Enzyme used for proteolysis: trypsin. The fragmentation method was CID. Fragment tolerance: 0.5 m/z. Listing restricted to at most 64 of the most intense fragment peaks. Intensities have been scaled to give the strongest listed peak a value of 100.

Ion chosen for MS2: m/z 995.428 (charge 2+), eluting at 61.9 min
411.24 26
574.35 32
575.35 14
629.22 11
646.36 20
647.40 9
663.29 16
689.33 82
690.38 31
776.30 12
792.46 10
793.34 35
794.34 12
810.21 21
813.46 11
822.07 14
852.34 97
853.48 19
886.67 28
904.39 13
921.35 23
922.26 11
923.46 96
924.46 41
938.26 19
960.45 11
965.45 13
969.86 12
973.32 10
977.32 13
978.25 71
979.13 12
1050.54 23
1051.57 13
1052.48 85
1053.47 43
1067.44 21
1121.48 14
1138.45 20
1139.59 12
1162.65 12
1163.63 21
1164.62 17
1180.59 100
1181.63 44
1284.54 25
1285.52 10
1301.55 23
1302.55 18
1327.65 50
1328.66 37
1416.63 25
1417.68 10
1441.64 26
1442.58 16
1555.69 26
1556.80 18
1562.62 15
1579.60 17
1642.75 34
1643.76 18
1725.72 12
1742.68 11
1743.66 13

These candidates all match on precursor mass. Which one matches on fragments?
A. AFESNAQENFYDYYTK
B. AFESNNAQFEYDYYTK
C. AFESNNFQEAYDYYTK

(C)

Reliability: 0.99
Fragment assignments: y3 = 411.24, y4 = 574.35, y5 = 689.33, y6 = 852.34, y7 = 923.46, y8 = 1052.48, y9 = 1180.59, y10 = 1327.65, y11 = 1441.64, y12 = 1555.69, y13 = 1642.75, y13^2+ = 822.07, y14^2+ = 886.67, b6 = 663.29, b9 = 1067.44, b10 = 1138.45, b11 = 1301.55, b12 = 1416.63, b13 = 1579.60, b14 = 1742.68, b6-NH3 = 646.36, b7-H2O = 792.46, b7-NH3 = 793.34, b8-NH3 = 921.35, b9-NH3 = 1050.54, b10-NH3 = 1121.48, b11-NH3 = 1284.54, b13-NH3 = 1562.62, b14-NH3 = 1725.72, y4 iso1 = 575.35, b6-NH3 iso1 = 647.40, y5 iso1 = 690.38, b7-NH3 iso1 = 794.34, y6 iso1 = 853.48, b8-NH3 iso1 = 922.26, y7 iso1 = 924.46, b9-NH3 iso1 = 1051.57, y8 iso1 = 1053.47, b10 iso1 = 1139.59, y9 iso1 = 1181.63, b11-NH3 iso1 = 1285.52, b11 iso1 = 1302.55, y10 iso1 = 1328.66, b12 iso1 = 1417.68, y11 iso1 = 1442.58, y12 iso1 = 1556.80, y13 iso1 = 1643.76, b14 iso1 = 1743.66